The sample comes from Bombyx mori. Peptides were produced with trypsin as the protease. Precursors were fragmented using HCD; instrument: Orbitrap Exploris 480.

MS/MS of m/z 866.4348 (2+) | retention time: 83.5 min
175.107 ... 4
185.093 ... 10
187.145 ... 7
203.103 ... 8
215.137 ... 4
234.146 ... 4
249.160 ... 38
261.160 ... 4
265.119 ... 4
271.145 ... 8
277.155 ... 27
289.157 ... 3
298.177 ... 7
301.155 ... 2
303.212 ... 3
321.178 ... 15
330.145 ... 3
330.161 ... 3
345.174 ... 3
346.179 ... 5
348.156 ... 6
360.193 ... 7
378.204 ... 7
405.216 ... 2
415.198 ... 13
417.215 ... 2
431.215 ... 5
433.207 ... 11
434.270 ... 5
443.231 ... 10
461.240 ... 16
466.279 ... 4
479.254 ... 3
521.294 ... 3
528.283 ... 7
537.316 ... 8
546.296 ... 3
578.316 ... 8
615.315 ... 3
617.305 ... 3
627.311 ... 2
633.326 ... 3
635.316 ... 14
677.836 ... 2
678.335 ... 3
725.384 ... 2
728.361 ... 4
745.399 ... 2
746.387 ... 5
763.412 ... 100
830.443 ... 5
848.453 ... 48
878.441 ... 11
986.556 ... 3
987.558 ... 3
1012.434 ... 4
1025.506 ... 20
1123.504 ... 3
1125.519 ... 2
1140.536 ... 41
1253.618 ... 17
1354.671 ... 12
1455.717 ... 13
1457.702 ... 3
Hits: {"LYTTIDFDPEAYRK": "99%"}
PTMs: none
Precursor mass error: +2.0 ppm
Matched intensity: 64%
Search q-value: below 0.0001
Protein match: Peptidase M20 dimerisation domain-containing protein (A0A8R2APB7)
Residues: 327-340
Organism: Bombyx mori
Order taken from the database: L1-Y2, P9-E10, R13-K14
Peak assignments: 175.107 int(TT-CO), 185.093 int(TT-H2O), 187.145 int(TI-CO), 203.103 int(TT), 215.137 int(TI), 249.160 a2, 265.119 int(YT), 277.155 b2, 303.212 y2, 360.193 b3-H2O, 378.204 b3, 431.215 int(TTID), 461.240 b4-H2O, 466.279 y3, 479.254 b4, 537.316 y4, 617.305 int(PEAYR), 627.311 y10^2, 677.836 y11^2, 678.335 y11^2 isotope, 728.361 y12^2, 745.399 y6-H2O, 746.387 y6-NH3, 763.412 y6, 878.441 y7, 1025.506 y8, 1123.504 y9-NH3, 1140.536 y9, 1253.618 y10, 1354.671 y11, 1455.717 y12